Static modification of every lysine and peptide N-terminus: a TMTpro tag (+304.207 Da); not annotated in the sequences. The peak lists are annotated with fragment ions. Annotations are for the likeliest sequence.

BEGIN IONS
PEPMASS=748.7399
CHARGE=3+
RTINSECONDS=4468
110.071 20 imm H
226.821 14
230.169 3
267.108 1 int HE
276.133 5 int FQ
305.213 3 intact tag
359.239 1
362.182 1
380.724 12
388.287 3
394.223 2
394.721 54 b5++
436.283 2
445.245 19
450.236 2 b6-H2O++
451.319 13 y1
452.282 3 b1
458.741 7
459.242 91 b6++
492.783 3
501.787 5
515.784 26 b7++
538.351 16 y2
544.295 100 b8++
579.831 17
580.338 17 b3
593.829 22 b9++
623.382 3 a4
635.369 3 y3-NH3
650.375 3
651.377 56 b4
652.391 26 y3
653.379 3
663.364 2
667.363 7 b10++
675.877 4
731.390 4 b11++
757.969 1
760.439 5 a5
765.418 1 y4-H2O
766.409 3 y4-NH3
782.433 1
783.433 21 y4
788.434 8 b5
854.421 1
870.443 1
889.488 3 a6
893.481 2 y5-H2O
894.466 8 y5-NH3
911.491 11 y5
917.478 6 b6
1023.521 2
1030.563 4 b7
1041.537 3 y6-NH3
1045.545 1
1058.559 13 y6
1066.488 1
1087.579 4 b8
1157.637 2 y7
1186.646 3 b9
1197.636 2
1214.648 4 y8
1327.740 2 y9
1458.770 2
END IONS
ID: FGAAHELGVFQMNSK
How sure: 0.99
Other contenders: -
PTMs: only the fixed ones | Molecular formula: C89[13C]14H160N22[15N]4O27S | Error: -1.8 ppm | Intensity explained: 84% | Backbone bonds with an ion: 13 of 14 | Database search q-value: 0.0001 | Protein match: DNA repair protein RadA (radA, Q6MJQ7) | Position in protein: 263-277

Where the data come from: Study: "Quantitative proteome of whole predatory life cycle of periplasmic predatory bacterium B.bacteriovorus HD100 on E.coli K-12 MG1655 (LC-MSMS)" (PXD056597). The sample comes from Bdellovibrio bacteriovorus HD100. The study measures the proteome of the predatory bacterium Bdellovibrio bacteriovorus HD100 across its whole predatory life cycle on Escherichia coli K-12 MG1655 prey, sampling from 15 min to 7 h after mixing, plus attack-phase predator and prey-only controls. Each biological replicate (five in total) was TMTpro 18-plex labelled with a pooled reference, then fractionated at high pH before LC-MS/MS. Recorded for this sample: strain: HD100 and K-12 MG1655; material: cell pellet; genotype: wild type; medium: Ca/HEPES buffer. Protease used: trypsin. Acquisition instrument: Orbitrap Fusion Lumos.